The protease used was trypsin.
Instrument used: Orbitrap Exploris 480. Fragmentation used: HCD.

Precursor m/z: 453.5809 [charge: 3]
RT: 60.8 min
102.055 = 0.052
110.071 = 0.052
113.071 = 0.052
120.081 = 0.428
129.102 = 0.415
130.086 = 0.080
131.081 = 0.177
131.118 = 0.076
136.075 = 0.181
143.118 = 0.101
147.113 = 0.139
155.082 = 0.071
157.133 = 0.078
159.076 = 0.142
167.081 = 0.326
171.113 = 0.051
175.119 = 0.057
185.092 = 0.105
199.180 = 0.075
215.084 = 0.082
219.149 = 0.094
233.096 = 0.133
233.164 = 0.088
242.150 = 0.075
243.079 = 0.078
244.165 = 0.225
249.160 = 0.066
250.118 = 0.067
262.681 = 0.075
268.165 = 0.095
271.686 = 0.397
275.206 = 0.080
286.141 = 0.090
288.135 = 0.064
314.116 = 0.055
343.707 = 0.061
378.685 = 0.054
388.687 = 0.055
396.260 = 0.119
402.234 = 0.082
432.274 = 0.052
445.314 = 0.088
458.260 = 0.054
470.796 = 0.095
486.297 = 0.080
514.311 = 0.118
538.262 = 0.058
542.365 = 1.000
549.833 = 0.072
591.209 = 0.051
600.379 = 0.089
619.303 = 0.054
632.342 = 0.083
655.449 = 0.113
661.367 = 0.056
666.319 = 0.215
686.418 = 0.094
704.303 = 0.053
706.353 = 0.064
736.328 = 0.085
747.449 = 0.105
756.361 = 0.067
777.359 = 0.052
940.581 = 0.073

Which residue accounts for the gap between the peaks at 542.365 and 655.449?
The spacing comes out at 113.084. That corresponds to leucine or isoleucine (L/I), residue mass 113.084.

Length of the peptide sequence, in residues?
It contains 13 residues.

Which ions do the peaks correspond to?
mz,ion
102.055,a_1
129.102,y_1-H2O
130.086,y_1-NH3
147.113,y_1
233.096,a_2
243.079,b_2-H2O
268.165,int. IPG
271.686,y_5^2
275.206,y_2
286.141,int. N(+0.98)GL
314.116,b_3-H2O
396.260,int. PGIK
445.314,y_4
470.796,y_9^2
514.311,y_10^2
542.365,y_5
549.833,y_11^2
591.209,b_6
655.449,y_6
940.581,y_9

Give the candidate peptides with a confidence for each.
EMASN(+0.98)GLIPGIKK [high, 95%]

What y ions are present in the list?
y1, y2, y4, y5, y6, y9, y10 and y11.